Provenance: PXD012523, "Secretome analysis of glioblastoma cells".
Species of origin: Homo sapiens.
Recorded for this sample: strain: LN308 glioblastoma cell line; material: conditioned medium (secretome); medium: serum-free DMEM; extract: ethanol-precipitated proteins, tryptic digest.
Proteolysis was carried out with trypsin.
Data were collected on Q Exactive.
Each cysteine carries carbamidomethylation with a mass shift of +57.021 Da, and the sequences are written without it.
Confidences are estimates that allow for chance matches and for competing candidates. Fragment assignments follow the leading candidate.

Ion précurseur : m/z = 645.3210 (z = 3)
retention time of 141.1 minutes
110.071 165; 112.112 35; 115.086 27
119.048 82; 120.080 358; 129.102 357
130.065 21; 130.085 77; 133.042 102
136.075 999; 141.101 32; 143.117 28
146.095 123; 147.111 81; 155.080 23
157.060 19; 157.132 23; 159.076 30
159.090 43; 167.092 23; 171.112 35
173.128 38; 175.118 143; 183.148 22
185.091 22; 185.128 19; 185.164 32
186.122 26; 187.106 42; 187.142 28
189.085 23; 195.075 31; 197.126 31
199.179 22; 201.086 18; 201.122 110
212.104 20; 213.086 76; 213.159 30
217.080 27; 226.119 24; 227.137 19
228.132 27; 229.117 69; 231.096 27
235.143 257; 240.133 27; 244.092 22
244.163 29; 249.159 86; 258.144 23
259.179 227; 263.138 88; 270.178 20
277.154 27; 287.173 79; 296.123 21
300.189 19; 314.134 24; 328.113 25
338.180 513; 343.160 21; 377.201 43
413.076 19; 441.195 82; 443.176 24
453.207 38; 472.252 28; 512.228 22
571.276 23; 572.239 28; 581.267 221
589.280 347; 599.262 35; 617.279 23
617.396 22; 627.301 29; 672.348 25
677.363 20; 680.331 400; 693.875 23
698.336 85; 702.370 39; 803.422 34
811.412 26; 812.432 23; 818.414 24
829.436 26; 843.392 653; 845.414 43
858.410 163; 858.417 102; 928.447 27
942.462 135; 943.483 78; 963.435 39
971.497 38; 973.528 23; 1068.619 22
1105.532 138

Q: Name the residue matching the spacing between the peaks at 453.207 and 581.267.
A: With a residue mass of 128.059, glutamine (Q) matches the gap of 128.060.

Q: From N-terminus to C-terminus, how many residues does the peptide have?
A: 16 residues long.

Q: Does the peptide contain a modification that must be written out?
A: No, there is none to report.

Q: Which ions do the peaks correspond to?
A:
175.118 → y1 +R
338.180 → y2 +Y
453.207 → y3 +D
581.267 → y4 +Q
680.331 → y5 +V
843.392 → y6 +Y
942.462 → y7 +V
1105.532 → y8 +Y
231.096 → b2 +ET
617.279 → b6
829.436 → b8 +VI
213.086 → b2-18
328.113 → b3-18
441.195 → b4-18
512.228 → b5-18
599.262 → b6-18
698.336 → b7-18
811.412 → b8-18
589.280 → a6
157.132 → internal-LA-28
159.076 → internal-AS
185.128 → internal-LA
185.164 → internal-VI-28
187.106 → internal-SV
189.085 → internal-TD-28
201.122 → internal-DL-28
213.159 → internal-VI
217.080 → internal-TD
228.132 → internal-VQ
229.117 → internal-DL
235.143 → internal-YV-28
240.133 → internal-ASV-18
244.092 → internal-QD
249.159 → internal-IY-28
258.144 → internal-ASV
263.138 → internal-YV
277.154 → internal-IY
300.189 → internal-SVI
343.160 → internal-VQD
136.075 → immonium Y

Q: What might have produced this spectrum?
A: ETDLASVIYVYVQDYR (prob. 0.99)

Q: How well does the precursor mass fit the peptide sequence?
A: The error is -3.0 ppm relative to the theoretical m/z of 645.3229.